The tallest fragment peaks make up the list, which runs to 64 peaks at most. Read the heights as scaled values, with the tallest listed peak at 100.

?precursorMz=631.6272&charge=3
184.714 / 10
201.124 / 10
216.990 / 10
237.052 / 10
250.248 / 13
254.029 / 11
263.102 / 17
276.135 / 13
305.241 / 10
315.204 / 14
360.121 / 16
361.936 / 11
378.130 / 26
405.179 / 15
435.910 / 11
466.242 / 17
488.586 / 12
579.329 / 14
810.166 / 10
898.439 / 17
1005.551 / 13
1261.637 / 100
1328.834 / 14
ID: FDYPPMPFDGFLFGSR
Assignment confidence: 0.90
Calculated monoisotopic mass: 1891.8603 Da
Error: -0.3 ppm
Matched intensity: 16%
Cleavages seen: 4 of 15
Species: Saccharomyces cerevisiae
Stretches of unproven order: F1-D2, Y3-F8, D9-F11, F13-R16
What each peak is: 263.102 -> b2, 466.242 -> y4, 579.329 -> y5, 898.439 -> y8

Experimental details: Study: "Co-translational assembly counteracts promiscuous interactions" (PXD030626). organism=Saccharomyces cerevisiae. Sample details: material: affinity pull-down eluate. Peptides were generated by digestion with trypsin. The spectra were recorded on Orbitrap Fusion Lumos. Where isotope peaks gave a fragment's charge, it was converted to its singly charged m/z.